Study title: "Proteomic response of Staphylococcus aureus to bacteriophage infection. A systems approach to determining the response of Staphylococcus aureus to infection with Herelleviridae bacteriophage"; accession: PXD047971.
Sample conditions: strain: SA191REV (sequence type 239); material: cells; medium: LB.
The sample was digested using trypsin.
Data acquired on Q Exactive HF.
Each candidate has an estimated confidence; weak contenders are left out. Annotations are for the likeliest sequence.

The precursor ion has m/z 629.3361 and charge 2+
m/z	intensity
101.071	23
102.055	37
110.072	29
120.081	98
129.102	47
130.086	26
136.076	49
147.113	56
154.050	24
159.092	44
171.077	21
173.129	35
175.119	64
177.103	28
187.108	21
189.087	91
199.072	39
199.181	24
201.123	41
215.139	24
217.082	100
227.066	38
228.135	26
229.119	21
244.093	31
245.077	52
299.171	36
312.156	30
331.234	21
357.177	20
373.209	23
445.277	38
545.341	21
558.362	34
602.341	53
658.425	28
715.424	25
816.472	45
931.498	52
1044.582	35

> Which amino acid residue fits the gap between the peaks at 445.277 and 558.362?
Here the gap is 113.085, a match for leucine or isoleucine (L/I) with its residue mass of 113.084.

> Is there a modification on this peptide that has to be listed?
None.

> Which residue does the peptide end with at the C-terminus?
It is lysine (K).

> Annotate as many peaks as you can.
- Imm-Q, 101.071
- a1, 102.055
- y1-H2O, 129.102
- y1-NH3, 130.086
- y1, 147.113
- a2, 217.082
- b2-H2O, 227.066
- b2, 245.077
- internal-INA, 299.171
- y3, 331.234
- internal-DQL, 357.177
- y4, 445.277
- y5, 558.362

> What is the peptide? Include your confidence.
EDVDQLINALK (prob. 99%)

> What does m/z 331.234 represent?
m/z 331.234 = y3; the last 3 residues (ALK), charge 1+.

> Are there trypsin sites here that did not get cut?
Zero.

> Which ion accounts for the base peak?
The m/z 217.082 peak is a2, meaning the first 2 residues (ED), charge 1+, minus CO.